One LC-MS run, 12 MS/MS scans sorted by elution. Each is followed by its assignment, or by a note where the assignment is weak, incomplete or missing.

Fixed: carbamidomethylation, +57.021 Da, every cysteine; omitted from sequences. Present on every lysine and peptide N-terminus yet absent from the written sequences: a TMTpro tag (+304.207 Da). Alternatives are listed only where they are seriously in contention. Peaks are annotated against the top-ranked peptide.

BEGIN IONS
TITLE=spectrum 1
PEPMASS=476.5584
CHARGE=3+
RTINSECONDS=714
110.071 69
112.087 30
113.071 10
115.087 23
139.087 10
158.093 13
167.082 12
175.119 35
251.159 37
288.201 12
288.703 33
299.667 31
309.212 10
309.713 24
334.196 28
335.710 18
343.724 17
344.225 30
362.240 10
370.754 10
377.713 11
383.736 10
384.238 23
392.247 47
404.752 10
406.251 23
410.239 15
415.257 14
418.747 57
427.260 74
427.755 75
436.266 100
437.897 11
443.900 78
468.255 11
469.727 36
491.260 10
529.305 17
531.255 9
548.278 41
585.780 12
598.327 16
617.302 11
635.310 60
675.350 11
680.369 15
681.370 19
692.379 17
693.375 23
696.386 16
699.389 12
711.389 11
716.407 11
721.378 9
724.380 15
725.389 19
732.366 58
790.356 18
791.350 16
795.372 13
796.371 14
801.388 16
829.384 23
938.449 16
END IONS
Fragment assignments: 175.119 -> y1, 491.260 -> y4, 548.278 -> y5, 635.310 -> y6, 732.366 -> y7, 392.247 -> b1, 529.305 -> b2, 158.093 -> y1-NH3, 531.255 -> y5-NH3, 617.302 -> y6-H2O, 801.388 -> y8-H3PO4, 938.449 -> y9-H3PO4, 469.727 -> y9-H3PO4(2+), 598.327 -> b3-H3PO4, 299.667 -> b3-H3PO4(2+), 443.900 -> parent-H3PO4(3+), 110.071 -> imm(H), 112.087 -> imm(R-NH3)
Peptide: SHS[Phospho]PSGSQTR (99%)
Modified residues: phosphorylation on S3
Elemental formula: C48[13C]7H92N17[15N]2O23P
Protein match: E3 ubiquitin-protein ligase RBBP6 (RBBP6, Q7Z6E9)
Measured neutral mass: 1426.653 Da

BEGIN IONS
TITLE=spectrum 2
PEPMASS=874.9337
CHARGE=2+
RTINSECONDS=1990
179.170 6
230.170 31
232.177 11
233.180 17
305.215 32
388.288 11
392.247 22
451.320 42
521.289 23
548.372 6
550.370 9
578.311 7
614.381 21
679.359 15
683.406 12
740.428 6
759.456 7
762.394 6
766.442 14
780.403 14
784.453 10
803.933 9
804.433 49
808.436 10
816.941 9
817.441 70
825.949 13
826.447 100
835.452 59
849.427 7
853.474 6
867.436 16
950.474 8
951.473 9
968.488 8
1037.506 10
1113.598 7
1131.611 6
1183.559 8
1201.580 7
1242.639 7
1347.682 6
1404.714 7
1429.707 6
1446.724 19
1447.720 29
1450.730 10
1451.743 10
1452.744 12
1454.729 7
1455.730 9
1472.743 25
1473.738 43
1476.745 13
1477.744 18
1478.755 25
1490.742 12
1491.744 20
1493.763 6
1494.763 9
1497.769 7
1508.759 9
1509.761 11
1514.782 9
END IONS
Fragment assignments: 451.320 -> y1, 614.381 -> y2, 392.247 -> b1, 521.289 -> b2, 578.311 -> b3, 679.359 -> b4, 780.403 -> b5, 867.436 -> b6, 968.488 -> b7, 683.406 -> y3-H3PO4, 784.453 -> y4-H3PO4, 762.394 -> b5-H2O, 849.427 -> b6-H2O, 950.474 -> b7-H2O, 1037.506 -> b8-H3PO4, 825.949 -> parent-H3PO4(2+), 305.215 -> cleaved tag, 951.473 -> b7-H2O 13C
Peptide: SEGTTSTS[Phospho]YK (98%)
Modified residues: phosphorylation on S8
Elemental formula: C59[13C]14H120N13[15N]4O29P
Protein match: Palmitoyltransferase ZDHHC5 (ZDHHC5, Q9C0B5)
Measured neutral mass: 1747.853 Da

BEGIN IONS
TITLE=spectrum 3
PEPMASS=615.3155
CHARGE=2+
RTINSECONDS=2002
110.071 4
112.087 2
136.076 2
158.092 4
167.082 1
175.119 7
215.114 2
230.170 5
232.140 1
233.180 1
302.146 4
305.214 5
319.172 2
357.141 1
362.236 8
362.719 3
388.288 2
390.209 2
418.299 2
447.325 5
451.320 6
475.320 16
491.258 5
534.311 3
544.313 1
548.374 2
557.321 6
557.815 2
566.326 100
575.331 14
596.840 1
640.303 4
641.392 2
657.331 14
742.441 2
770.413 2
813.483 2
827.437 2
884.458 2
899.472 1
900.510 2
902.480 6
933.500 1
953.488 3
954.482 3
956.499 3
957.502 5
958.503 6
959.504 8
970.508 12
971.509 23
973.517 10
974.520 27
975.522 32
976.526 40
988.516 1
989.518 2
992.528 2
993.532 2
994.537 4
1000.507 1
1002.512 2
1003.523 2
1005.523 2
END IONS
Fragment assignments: 175.119 -> y1, 232.140 -> y2, 319.172 -> y3, 390.209 -> y4, 491.258 -> y5, 362.236 -> b1, 475.320 -> b2, 158.092 -> y1-NH3, 215.114 -> y2-NH3, 302.146 -> y3-NH3, 657.331 -> y7-H3PO4, 770.413 -> y8-H3PO4, 641.392 -> b4-H3PO4, 742.441 -> b5-H3PO4, 813.483 -> b6-H3PO4, 900.510 -> b7-H3PO4, 447.325 -> a2, 566.326 -> parent-H3PO4(2+), 112.087 -> imm(R-NH3), 305.214 -> cleaved tag
Peptide: GLPS[Phospho]TASGR (98%)
Modified residues: phosphorylation on S4
Elemental formula: C42[13C]7H86N13[15N]2O19P
Protein match: Casein kinase I isoform delta (CSNK1D, P48730)
Measured neutral mass: 1228.616 Da

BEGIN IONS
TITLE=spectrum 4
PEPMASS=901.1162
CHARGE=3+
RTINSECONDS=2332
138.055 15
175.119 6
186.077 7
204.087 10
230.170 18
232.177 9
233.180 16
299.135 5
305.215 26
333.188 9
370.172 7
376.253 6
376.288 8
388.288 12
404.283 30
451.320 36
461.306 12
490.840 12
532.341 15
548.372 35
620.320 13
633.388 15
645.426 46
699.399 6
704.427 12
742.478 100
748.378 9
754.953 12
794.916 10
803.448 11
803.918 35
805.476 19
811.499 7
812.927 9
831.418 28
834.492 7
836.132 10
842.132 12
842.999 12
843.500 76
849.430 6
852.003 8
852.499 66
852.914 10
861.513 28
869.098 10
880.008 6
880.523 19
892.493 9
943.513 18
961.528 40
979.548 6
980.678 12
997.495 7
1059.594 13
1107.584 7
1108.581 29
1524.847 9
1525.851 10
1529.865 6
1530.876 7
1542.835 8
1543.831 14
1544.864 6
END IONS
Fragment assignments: 451.320 -> y1, 980.678 -> y3, 490.840 -> y3(2+), 754.953 -> y8(2+), 376.253 -> b1, 620.320 -> b3, 748.378 -> b5, 831.418 -> b6-H3PO4, 305.215 -> cleaved tag
Peptide: AEDGAT[Phospho]PS[Phospho]PSNETPKK (65%) or AEDGATPS[Phospho]PSNET[Phospho]PKK (10%) or AEDGATPS[Phospho]PS[Phospho]NETPKK (5%) or AEDGATPSPS[Phospho]NET[Phospho]PKK (5%)
Protein match: Myristoylated alanine-rich C-kinase substrate (MARCKS, P29966)
Measured neutral mass: 2700.327 Da

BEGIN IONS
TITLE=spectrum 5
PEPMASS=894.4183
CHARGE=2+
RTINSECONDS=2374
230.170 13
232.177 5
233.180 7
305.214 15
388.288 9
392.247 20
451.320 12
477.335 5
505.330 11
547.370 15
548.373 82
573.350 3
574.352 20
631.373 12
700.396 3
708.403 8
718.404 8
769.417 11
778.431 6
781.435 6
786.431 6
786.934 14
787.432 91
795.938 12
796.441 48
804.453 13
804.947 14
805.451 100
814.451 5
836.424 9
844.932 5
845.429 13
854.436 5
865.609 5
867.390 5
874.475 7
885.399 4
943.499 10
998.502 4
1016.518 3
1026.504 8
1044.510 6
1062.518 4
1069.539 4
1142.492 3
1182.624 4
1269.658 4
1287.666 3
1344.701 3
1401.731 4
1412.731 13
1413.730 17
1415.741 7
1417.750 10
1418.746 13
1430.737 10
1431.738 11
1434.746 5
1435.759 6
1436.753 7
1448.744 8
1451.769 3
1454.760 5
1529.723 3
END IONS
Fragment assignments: 451.320 -> y1, 548.373 -> y2, 708.403 -> y3, 805.451 -> y4, 392.247 -> b1, 505.330 -> b2, 874.475 -> y5-H3PO4, 574.352 -> b3-H3PO4, 631.373 -> b4-H3PO4, 718.404 -> b5-H3PO4, 1142.492 -> b8-H3PO4, 477.335 -> a2, 845.429 -> parent-H3PO4(2+), 305.214 -> cleaved tag
Peptide: SLS[Phospho]GSS[Phospho]PCPK (90%) or SLSGS[Phospho]S[Phospho]PCPK (10%)
Modified residues: phosphorylation on S3 and phosphorylation on S6
Elemental formula: C57[13C]14H122N14[15N]4O28P2S
Protein match: Serine/arginine repetitive matrix protein 2 (SRRM2, Q9UQ35)
Measured neutral mass: 1786.822 Da

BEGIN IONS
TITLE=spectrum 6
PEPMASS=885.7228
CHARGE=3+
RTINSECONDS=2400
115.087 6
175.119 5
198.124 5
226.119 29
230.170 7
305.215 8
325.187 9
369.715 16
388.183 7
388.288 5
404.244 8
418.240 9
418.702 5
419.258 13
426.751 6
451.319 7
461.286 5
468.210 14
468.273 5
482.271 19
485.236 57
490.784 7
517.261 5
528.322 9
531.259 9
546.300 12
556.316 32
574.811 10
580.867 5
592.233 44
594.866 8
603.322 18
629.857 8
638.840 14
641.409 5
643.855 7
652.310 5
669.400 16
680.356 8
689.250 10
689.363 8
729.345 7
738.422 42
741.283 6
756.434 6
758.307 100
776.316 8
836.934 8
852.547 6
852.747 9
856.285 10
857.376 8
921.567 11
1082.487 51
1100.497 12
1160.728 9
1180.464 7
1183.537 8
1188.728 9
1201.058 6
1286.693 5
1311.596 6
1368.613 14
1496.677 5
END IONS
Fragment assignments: 175.119 -> y1, 592.233 -> y4, 856.285 -> y6, 1180.464 -> y9, 419.258 -> b1, 556.316 -> b2, 669.400 -> b3, 418.702 -> b4(2+), 531.259 -> b6(2+), 652.310 -> b9(2+), 758.307 -> y6-H3PO4, 857.376 -> y7-H3PO4, 1082.487 -> y9-H3PO4, 1183.537 -> y10-H3PO4, 1311.596 -> y12-H3PO4, 1368.613 -> y13-H3PO4, 1496.677 -> y14-H3PO4, 738.422 -> b4-H3PO4, 369.715 -> b4-H3PO4(2+), 418.240 -> b5-H3PO4(2+), 482.271 -> b6-H3PO4(2+), 546.300 -> b7-H3PO4(2+), 574.811 -> b8-H3PO4(2+), 603.322 -> b9-H3PO4(2+), 638.840 -> b10-H3PO4(2+), 689.363 -> b11-H3PO4(2+), 729.345 -> b11-H2O(2+), 528.322 -> a2, 641.409 -> a3, 198.124 -> PQ-CO internal, 226.119 -> PQ internal, 325.187 -> PQV internal, 305.215 -> cleaved tag
Peptide: NHLS[Phospho]PQQGGATPQVPS[Phospho]PCCR (99%)
Modified residues: phosphorylation on S4 and phosphorylation on S16
Elemental formula: C97[13C]7H170N32[15N]2O39P2S2
Protein match: Sentrin-specific protease 3 (SENP3, Q9H4L4)
Measured neutral mass: 2654.147 Da

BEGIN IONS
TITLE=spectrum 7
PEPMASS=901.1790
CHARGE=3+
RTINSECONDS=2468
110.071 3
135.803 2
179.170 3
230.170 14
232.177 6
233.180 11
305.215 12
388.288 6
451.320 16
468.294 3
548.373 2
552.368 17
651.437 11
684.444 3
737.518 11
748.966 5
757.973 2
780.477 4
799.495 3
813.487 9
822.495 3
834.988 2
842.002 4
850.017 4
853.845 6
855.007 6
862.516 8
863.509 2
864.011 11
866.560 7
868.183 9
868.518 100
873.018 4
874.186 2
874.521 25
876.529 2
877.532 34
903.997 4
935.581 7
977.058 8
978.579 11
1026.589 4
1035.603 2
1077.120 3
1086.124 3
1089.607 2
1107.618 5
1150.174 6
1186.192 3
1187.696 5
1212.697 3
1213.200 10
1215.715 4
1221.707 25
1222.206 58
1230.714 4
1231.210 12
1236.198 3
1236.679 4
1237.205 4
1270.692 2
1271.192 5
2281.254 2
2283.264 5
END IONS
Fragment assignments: 451.320 -> y1, 552.368 -> y2, 651.437 -> y3, 780.477 -> y4, 877.532 -> y5, 978.579 -> y6, 1107.618 -> y7, 834.988 -> y9(2+), 737.518 -> b1, 866.560 -> b2, 1089.607 -> y7-H2O, 935.581 -> b3-H3PO4, 468.294 -> b3-H3PO4(2+), 684.444 -> b4-H3PO4(2+), 748.966 -> b5-H3PO4(2+), 813.487 -> b6-H3PO4(2+), 864.011 -> b7-H3PO4(2+), 903.997 -> b7-H2O(2+), 977.058 -> b9-H3PO4(2+), 1026.589 -> b10-H3PO4(2+), 1077.120 -> b11-H3PO4(2+), 868.518 -> parent-H3PO4(3+), 305.215 -> cleaved tag
Peptide: KES[Phospho]KEETPEVTK (99%)
Modified residues: phosphorylation on S3
Elemental formula: C91[13C]28H202N19[15N]8O39P
Protein match: Microtubule-associated protein 1B (MAP1B, P46821)
Measured neutral mass: 2700.515 Da

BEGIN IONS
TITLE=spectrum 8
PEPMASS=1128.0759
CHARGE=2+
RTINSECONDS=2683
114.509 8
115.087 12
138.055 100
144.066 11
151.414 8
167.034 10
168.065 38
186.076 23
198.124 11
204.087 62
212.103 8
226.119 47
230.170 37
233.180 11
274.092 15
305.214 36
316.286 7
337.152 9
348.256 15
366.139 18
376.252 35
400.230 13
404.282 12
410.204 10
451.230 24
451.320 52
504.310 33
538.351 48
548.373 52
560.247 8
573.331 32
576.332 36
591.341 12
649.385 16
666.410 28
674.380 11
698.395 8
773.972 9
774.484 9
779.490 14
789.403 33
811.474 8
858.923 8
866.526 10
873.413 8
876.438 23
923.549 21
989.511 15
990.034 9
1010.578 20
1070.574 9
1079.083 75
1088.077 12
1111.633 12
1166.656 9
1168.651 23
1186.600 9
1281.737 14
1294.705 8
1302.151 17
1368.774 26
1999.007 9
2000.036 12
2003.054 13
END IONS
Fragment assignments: 451.320 -> y1, 538.351 -> y2, 666.410 -> y3, 779.490 -> y4, 866.526 -> y5, 923.549 -> y6, 1010.578 -> y7, 1111.633 -> y8, 1168.651 -> y9, 1281.737 -> y10, 1368.774 -> y11, 376.252 -> b1, 504.310 -> b2, 591.341 -> b3, 649.385 -> y3-NH3, 573.331 -> b3-H2O, 674.380 -> b4-H3PO4, 789.403 -> b5-H3PO4, 989.511 -> b7-H3PO4, 348.256 -> a1, 1079.083 -> parent-H3PO4(2+), 305.214 -> cleaved tag
Peptide: AQST[Phospho]DSLGTSGSLQSK (80%) or AQS[Phospho]TDSLGTSGSLQSK (15%) or AQSTDS[Phospho]LGTSGSLQSK (5%)
Protein match: Rab GTPase-binding effector protein 1 (RABEP1, Q15276)
Measured neutral mass: 2254.137 Da

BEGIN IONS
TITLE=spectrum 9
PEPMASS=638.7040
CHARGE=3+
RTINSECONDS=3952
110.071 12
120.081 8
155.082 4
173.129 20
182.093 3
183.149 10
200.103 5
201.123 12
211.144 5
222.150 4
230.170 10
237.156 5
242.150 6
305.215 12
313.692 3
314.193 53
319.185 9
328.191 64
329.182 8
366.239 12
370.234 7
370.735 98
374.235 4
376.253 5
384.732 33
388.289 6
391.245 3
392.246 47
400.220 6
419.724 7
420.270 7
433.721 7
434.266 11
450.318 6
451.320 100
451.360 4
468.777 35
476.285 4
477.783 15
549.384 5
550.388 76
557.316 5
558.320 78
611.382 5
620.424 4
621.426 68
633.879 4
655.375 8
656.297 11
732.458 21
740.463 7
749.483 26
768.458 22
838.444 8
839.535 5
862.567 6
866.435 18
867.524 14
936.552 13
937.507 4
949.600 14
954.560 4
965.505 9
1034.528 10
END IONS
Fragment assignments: 451.320 -> y1, 550.388 -> y2, 621.426 -> y3, 749.483 -> y4, 862.567 -> y5, 949.600 -> y6, 420.270 -> y9(3+), 392.246 -> b1, 656.297 -> b3, 866.435 -> b5, 965.505 -> b6, 732.458 -> y4-NH3, 558.320 -> b3-H3PO4, 655.375 -> b4-H3PO4, 768.458 -> b5-H3PO4, 867.524 -> b6-H3PO4, 954.560 -> b7-H3PO4, 1034.528 -> b7-H2O, 838.444 -> a5, 937.507 -> a6, 173.129 -> SL-CO internal, 183.149 -> PL-CO internal, 200.103 -> QA internal, 201.123 -> SL internal, 211.144 -> PL internal, 242.150 -> LQ internal, 329.182 -> SLQ internal, 400.220 -> SLQA internal, 305.215 -> cleaved tag
Peptide: SPS[Phospho]PLVSLQAVK (99%)
Modified residues: phosphorylation on S3
Elemental formula: C71[13C]14H147N16[15N]4O26P
Protein match: BLOC-2 complex member HPS5 (HPS5, Q9UPZ3)
Measured neutral mass: 1913.090 Da

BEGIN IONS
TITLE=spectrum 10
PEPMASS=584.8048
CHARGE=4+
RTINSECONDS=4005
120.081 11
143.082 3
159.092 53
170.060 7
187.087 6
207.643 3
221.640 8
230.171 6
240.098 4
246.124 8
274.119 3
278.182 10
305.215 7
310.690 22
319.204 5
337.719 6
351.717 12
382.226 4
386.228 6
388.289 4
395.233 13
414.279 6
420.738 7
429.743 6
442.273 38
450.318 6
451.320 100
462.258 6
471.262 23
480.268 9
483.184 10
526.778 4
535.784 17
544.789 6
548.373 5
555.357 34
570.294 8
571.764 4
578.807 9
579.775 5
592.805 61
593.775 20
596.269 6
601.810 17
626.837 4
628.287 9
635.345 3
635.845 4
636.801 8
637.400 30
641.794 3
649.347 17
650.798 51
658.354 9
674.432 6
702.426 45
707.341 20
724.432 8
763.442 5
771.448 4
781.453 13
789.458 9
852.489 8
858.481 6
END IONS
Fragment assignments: 451.320 -> y1, 637.400 -> y2, 319.204 -> y2(2+), 724.432 -> y3, 781.453 -> y4, 852.489 -> y5, 442.273 -> b1, 221.640 -> b1(2+), 555.357 -> b2, 278.182 -> b2(2+), 702.426 -> b3, 351.717 -> b3(2+), 789.458 -> b4, 395.233 -> b4(2+), 593.775 -> b7(2+), 650.798 -> b8(2+), 707.341 -> b9(2+), 310.690 -> y2-NH3(2+), 763.442 -> y4-H2O, 382.226 -> y4-H2O(2+), 771.448 -> b4-H2O, 386.228 -> b4-H2O(2+), 858.481 -> b5-H3PO4, 429.743 -> b5-H3PO4(2+), 480.268 -> b6-H3PO4(2+), 544.789 -> b7-H3PO4(2+), 601.810 -> b8-H3PO4(2+), 641.794 -> b8-H2O(2+), 658.354 -> b9-H3PO4(2+), 414.279 -> a1, 674.432 -> a3, 143.082 -> AA internal, 246.124 -> SW-CO internal, 274.119 -> SW internal, 120.081 -> imm(F), 159.092 -> imm(W), 305.215 -> cleaved tag
Peptide: HLFSS[Phospho]TENLAAGSWK (90%)
Modified residues: phosphorylation on S5
Elemental formula: C90[13C]14H161N22[15N]4O32P
Protein match: Rab11 family-interacting protein 1 (RAB11FIP1, Q6WKZ4)
Measured neutral mass: 2335.190 Da

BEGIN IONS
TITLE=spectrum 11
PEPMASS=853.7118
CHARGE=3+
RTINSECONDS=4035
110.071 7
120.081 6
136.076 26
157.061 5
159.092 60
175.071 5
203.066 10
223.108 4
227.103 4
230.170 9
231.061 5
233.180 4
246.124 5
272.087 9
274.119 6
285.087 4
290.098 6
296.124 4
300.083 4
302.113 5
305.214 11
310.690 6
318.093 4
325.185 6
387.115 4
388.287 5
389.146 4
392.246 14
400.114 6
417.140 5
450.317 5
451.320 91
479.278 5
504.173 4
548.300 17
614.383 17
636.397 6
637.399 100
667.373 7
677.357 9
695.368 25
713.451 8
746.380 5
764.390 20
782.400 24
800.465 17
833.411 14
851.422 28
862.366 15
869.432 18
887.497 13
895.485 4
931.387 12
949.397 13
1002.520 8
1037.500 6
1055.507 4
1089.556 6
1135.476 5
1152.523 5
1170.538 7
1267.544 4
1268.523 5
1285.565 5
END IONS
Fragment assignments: 451.320 -> y1, 637.399 -> y2, 800.465 -> y3, 887.497 -> y4, 1002.520 -> y5, 1089.556 -> y6, 392.246 -> b1, 479.278 -> b2, 1268.523 -> b8, 310.690 -> y2-NH3(2+), 548.300 -> b3-H3PO4, 695.368 -> b4-H3PO4, 782.400 -> b5-H3PO4, 862.366 -> b5-H2O, 869.432 -> b6-H3PO4, 949.397 -> b6-H2O, 1055.507 -> b7-H3PO4, 1135.476 -> b7-H2O, 1170.538 -> b8-H3PO4, 1285.565 -> b9-H3PO4, 157.061 -> SS-H2O internal, 175.071 -> SS internal, 203.066 -> DS internal, 231.061 -> DD internal, 246.124 -> SW-CO internal, 272.087 -> DSS-H2O internal, 274.119 -> SW internal, 290.098 -> DSS internal, 300.083 -> DDS-H2O internal, 302.113 -> WD internal, 318.093 -> DDS internal, 389.146 -> SWD internal, 417.140 -> WDD internal, 504.173 -> SWDD internal, 120.081 -> imm(F), 136.076 -> imm(Y), 159.092 -> imm(W), 305.214 -> cleaved tag
Peptide: SSS[Phospho]FSSWDDSSDSYWK (95%)
Modified residues: phosphorylation on S3
Elemental formula: C98[13C]14H158N21[15N]4O41P
Protein match: ADP-ribosylation factor GTPase-activating protein 3 (ARFGAP3, Q9NP61)
Measured neutral mass: 2558.114 Da

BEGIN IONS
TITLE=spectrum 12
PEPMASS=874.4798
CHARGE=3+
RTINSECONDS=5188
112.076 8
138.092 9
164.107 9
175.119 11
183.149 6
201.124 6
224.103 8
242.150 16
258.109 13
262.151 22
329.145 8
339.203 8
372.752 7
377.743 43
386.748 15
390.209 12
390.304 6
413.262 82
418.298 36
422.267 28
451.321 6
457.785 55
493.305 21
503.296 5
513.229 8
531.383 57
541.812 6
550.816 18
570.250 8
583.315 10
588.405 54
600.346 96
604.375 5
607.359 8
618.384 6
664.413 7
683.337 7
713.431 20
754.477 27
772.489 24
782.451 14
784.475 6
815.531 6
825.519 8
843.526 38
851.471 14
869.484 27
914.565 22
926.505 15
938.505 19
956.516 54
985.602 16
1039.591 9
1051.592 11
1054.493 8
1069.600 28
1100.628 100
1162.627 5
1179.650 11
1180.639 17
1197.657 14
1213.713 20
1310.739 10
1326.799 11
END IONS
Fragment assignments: 175.119 -> y1, 262.151 -> y2, 390.209 -> y3, 503.296 -> y4, 600.346 -> y5, 713.431 -> y6, 1054.493 -> y9, 418.298 -> b1, 531.383 -> b2, 588.405 -> b3, 772.489 -> b5, 843.526 -> b6, 914.565 -> b7, 985.602 -> b8, 1100.628 -> b9, 1213.713 -> b10, 1326.799 -> b11, 583.315 -> y5-NH3, 782.451 -> y7-H3PO4, 869.484 -> y8-H3PO4, 956.516 -> y9-H3PO4, 1069.600 -> y10-H3PO4, 1197.657 -> y11-H3PO4, 1310.739 -> y12-H3PO4, 754.477 -> b5-H2O, 825.519 -> b6-H2O, 390.304 -> a1, 815.531 -> a6, 201.124 -> LS internal, 242.150 -> LQ internal, 258.109 -> AAD internal, 329.145 -> AAAD internal, 339.203 -> PLQ internal, 513.229 -> PSAAAD internal
Peptide: LLGPSAAADILQLSSS[Phospho]LPLQSR (95%)
Modified residues: phosphorylation on S16
Elemental formula: C106[13C]7H195N28[15N]2O38P
Protein match: E3 ubiquitin-protein ligase HUWE1 (HUWE1, Q7Z6Z7)
Measured neutral mass: 2620.418 Da

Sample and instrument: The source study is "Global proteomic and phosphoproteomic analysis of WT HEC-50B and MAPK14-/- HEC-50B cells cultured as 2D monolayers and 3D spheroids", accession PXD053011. The material is from Homo sapiens. The study asks how 3D spheroid culture, which mimics malignant peritoneal effusion, changes the proteome and phosphoproteome of high grade endometrial carcinoma cells, and whether the kinase MAPK14 (p38a) is needed for these changes. Wild type and MAPK14 knockout HEC-50B cells were grown as 2D monolayers or 3D spheroids for 12 days in biological triplicate, then TMTpro 16plex labelled and pooled. These runs are the phosphopeptide-enriched fractions of the pooled plex. Cleavage enzyme: trypsin. The fragmentation method was HCD, and the measurements were made on Orbitrap Exploris 480.